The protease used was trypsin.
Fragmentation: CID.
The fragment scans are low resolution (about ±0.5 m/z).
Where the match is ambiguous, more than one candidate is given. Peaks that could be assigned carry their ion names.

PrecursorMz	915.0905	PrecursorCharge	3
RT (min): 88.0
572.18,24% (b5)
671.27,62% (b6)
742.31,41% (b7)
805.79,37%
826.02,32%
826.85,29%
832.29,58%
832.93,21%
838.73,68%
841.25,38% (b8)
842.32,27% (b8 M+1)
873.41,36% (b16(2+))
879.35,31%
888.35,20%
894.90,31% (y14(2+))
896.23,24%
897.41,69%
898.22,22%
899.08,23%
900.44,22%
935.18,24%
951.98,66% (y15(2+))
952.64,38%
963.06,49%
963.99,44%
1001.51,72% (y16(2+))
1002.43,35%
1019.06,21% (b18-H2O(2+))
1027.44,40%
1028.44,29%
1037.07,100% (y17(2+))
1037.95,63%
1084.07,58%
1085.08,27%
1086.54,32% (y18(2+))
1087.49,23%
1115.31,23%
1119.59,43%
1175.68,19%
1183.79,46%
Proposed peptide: DDVELVAVNDPFITTDYM(+15.99)TYMFK - 40%; alternatively DDVELVAVNDPFITTDYMTYM(+15.99)FK - 15%; alternatively none of these - 45%
Positional isomers that this scan does not fully resolve.
Measured neutral mass: 2742.250 Da